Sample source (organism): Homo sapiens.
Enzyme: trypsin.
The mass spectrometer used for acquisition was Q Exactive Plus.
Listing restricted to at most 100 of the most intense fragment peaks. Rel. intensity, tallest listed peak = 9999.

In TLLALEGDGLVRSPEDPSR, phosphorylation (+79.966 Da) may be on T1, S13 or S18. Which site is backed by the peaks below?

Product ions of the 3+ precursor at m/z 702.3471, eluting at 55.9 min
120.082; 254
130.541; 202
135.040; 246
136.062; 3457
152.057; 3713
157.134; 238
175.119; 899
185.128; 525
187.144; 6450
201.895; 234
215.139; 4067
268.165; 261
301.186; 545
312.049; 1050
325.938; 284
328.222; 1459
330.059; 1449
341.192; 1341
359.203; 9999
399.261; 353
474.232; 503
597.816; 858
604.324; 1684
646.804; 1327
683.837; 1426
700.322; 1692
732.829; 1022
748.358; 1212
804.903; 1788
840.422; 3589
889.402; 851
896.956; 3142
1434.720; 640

S13, not S18, is consistent with y3 at 359.203, y4 at 474.232 and y6 at 700.322. Checked against b2 at 215.139, b3 at 328.222 and y11^2 at 646.804: S13 fits, no fit for T1. Site = S13; peptide = TLLALEGDGLVRS[+79.9663]PEDPSR.

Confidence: secure
Peak annotations: 157.134 -> LA-CO internal, 175.119 -> y1, 185.128 -> LA internal, 187.144 -> a2, 215.139 -> b2, 328.222 -> b3, 341.192 -> y3-H2O, 359.203 -> y3, 399.261 -> b4, 474.232 -> y4, 597.816 -> y11-H3PO4^2, 646.804 -> y11^2, 683.837 -> y13-H3PO4^2, 700.322 -> y6, 732.829 -> y13^2, 748.358 -> y14-H3PO4^2, 804.903 -> y15-H3PO4^2, 840.422 -> y16-H3PO4^2, 889.402 -> y16^2, 896.956 -> y17-H3PO4^2